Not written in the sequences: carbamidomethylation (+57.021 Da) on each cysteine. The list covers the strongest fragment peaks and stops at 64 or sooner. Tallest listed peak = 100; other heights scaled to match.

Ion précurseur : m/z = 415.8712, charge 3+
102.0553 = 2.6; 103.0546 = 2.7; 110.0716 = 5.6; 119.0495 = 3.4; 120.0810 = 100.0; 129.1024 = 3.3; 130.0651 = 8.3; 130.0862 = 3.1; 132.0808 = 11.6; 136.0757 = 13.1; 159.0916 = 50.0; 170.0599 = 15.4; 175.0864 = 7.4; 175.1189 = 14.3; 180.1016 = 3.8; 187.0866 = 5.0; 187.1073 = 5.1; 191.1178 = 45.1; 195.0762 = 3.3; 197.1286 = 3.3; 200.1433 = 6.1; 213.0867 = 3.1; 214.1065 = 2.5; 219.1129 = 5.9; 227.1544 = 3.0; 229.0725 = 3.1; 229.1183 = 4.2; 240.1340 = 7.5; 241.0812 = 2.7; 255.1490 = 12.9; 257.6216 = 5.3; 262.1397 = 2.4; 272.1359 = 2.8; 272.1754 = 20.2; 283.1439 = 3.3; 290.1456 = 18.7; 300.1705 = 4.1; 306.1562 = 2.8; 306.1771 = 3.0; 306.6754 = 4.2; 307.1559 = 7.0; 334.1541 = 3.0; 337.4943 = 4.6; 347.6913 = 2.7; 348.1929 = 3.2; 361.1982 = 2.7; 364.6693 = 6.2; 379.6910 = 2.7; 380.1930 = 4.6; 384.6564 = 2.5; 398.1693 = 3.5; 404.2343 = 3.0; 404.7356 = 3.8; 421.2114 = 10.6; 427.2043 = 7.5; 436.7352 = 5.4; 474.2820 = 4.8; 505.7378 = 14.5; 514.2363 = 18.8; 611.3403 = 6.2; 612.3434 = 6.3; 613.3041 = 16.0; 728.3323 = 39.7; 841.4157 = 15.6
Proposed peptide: AFWLDVSHN[Deamidated]R [99%]
Modifications: deamidation on N9; Elemental formula: C57H80N16O16; Precursor mass error: -1.6 ppm; Cleavages seen: 8 of 9; From protein: Insulin-like growth factor-binding protein complex acid labile subunit (IGFALS, P35858); Location: 484-493
Explained peaks:
175.1189,y_1
290.1456,y_2
427.2043,y_3
214.1065,y_3++
514.2363,y_4
257.6216,y_4++
613.3041,y_5
307.1559,y_5++
728.3323,y_6
364.6693,y_6++
841.4157,y_7
421.2114,y_7++
219.1129,b_2
272.1359,y_2-H2O
505.7378,y_8-NH3++
191.1178,a_2
187.1073,int(VS)
229.1183,int(LD)
272.1754,int(WL-CO)
300.1705,int(WL)
334.1541,int(FW)
110.0716,imm(H)
120.0810,imm(F)
159.0916,imm(W)

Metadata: Source species: Homo sapiens. Conditions of this sample: extract: depleted plasma, basic reversed-phase peptide fraction; fraction: 4. The proteins were cleaved with trypsin. Method used for fragmentation: HCD.